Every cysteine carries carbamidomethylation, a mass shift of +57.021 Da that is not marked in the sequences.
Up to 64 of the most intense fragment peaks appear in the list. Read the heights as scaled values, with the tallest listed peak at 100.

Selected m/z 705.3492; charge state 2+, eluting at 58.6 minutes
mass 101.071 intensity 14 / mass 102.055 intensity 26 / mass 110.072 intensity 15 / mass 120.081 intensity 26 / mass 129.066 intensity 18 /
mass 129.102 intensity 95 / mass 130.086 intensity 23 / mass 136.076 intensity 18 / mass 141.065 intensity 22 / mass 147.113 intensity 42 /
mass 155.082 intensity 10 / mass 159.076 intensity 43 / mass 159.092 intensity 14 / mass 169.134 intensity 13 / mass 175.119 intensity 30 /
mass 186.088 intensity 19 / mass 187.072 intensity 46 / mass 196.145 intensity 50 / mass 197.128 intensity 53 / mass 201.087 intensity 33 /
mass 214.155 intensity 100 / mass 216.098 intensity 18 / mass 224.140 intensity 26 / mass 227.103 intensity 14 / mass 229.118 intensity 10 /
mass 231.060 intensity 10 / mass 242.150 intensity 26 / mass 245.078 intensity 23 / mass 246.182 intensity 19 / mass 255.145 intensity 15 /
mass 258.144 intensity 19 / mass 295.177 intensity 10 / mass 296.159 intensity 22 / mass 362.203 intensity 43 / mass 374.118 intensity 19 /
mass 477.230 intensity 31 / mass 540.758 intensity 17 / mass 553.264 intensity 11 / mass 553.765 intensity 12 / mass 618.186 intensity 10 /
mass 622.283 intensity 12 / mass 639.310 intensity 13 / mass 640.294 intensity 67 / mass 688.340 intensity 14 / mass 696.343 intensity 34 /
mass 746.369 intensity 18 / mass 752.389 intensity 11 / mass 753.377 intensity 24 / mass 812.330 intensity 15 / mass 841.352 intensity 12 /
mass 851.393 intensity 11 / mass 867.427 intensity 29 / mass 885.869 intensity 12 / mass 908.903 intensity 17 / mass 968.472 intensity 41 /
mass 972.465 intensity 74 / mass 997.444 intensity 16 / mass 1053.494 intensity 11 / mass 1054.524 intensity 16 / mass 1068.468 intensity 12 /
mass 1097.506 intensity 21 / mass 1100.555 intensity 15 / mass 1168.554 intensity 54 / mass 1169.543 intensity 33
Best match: QIAETNIYDSQK
Probability: 99%
Modifications: none
Calculated mass: 1408.6834 Da
Error: +0.3 ppm
Share of listed intensity explained: 52%
Backbone bonds with an ion: 9 of 11
Source protein: Uncharacterized protein (DPMN_074710, A0A9D3YKC3)
Protein positions: 149-160
Precursor neutral mass: 1408.684 Da
Termini: one end was not made by the enzyme
Stretches of unproven order: Q1-I2, S10-Q11
Ions assigned: 147.113 = y1 +K | 362.203 = y3 +SQ | 477.230 = y4 +D | 640.294 = y5 +Y | 753.377 = y6 +I | 867.427 = y7 +N | 968.472 = y8 +T | 1097.506 = y9 +E | 1168.554 = y10 +A | 242.150 = b2 +QI | 129.102 = y1-H2O | 130.086 = y1-NH3 | 258.144 = y2-NH3 | 622.283 = y5-H2O | 224.140 = b2-H2O | 295.177 = b3-H2O | 296.159 = b3-NH3 | 639.310 = b6-H2O | 752.389 = b7-H2O | 101.071 = a1 | 214.155 = a2 | 696.343 = parent-H2O++ | 201.087 = int. AE | 216.098 = int. TN | 102.055 = imm E | 136.076 = imm Y

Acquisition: Sample from Dreissena rostriformis bugensis. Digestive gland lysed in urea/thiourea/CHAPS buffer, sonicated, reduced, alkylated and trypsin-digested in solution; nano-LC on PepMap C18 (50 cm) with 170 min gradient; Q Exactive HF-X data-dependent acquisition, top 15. Sample details: material: digestive gland. Enzyme used for proteolysis: trypsin. Mass spectrometer: Q Exactive HF-X.